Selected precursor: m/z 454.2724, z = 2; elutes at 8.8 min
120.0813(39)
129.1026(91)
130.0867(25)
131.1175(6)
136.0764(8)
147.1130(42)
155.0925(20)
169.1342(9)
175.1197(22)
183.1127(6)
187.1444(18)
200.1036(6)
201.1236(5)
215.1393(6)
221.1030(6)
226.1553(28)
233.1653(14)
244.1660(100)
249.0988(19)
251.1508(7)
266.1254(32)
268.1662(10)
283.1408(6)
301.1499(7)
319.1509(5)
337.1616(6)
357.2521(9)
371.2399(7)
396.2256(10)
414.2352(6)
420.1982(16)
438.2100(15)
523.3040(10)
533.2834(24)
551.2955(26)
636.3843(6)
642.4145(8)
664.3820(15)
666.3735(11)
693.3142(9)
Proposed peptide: HQATILPK
Reliability: 0.99
Mods: none
Monoisotopic mass: 906.5287 Da
Error: +1.7 ppm
Share of listed intensity explained: 72%
Backbone bonds with an ion: 6 of 7
Protein: Fatty acid synthase (FASN, P49327)
Observed mass: 906.530 Da
Specificity: one end was not made by the enzyme
Fragment ions:
* 129.1026 = y1-H2O
* 130.0867 = y1-NH3
* 147.1130 = y1
* 187.1444 = int(TI-CO)
* 200.1036 = int(QA)
* 215.1393 = int(TI)
* 226.1553 = y2-H2O
* 244.1660 = y2
* 249.0988 = b2-NH3
* 266.1254 = b2
* 283.1408 = int(QAT-H2O)
* 301.1499 = int(QAT)
* 319.1509 = b3-H2O
* 337.1616 = b3
* 357.2521 = y3
* 414.2352 = int(QATI)
* 420.1982 = b4-H2O
* 438.2100 = b4
* 533.2834 = b5-H2O
* 551.2955 = b5
* 636.3843 = a6
* 642.4145 = y6
* 664.3820 = b6

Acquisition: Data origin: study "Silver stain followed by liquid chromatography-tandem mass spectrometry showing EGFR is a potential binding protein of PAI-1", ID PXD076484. Source organism: Homo sapiens. The proteins were cleaved with trypsin. Fragmentation by HCD; spectra measured on Q Exactive Plus.